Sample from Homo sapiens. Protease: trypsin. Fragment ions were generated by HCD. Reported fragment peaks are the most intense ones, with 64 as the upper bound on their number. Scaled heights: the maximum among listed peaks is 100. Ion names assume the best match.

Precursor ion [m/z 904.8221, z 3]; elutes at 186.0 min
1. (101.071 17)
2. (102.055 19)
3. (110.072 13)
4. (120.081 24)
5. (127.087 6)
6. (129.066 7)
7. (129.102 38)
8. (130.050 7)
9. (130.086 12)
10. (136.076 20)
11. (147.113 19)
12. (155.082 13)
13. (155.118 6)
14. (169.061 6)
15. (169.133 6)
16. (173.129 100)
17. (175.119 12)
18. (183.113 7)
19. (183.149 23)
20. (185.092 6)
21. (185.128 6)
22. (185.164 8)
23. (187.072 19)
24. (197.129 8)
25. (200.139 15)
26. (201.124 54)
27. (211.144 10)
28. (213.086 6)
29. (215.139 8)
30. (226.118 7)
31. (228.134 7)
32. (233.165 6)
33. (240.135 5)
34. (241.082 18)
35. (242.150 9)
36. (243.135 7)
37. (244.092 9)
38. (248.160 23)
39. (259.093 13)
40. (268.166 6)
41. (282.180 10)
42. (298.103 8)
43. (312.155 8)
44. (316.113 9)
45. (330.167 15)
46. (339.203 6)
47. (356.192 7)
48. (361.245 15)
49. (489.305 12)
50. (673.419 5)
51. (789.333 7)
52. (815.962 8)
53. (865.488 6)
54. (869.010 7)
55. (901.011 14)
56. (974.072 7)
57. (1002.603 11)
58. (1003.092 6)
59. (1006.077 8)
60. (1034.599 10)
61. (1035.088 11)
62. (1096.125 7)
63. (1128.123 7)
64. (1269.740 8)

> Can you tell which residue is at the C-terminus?
K = lysine.

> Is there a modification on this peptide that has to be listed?
Modified: yes (oxidation on M13).

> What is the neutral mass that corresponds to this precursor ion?
Take the m/z, subtract 1.00728, multiply what remains by 3, and you get 2711.444 Da.

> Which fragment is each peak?
  147.113 y1
  248.160 y2
  361.245 y3
  489.305 y4
  673.419 y6
  1269.740 y11
  815.962 y14^2+
  865.488 y15^2+
  901.011 y16^2+
  1006.077 y18^2+
  1034.599 y19^2+
  201.124 b2
  330.167 b3
  129.102 y1-18
  130.086 y1-17
  1002.603 y19-64^2+
  183.113 b2-18
  312.155 b3-18
  173.129 a2
  244.092 int. GEG
  268.166 int. GPI
  282.180 int. PIA
  298.103 int. EEG-18
  316.113 int. EEG
  339.203 int. GPIA
  101.071 immonium Q
  102.055 immonium E

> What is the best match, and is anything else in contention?
SLEEGEGPIAVIM[+15.9949]TPTRELALQITK
Estimated probability: 0.99

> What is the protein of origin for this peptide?
Probable ATP-dependent RNA helicase DDX46 (DDX46, Q7L014), residues 439 to 463.

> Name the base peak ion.
mz=173.129; ion=a2; description=the first 2 residues (SL), charge 1+, minus CO

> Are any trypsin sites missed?
Missed sites: 1, after R17.

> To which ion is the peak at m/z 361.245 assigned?
That's y3 at m/z 361.245, in other words the last 3 residues (ITK), charge 1+.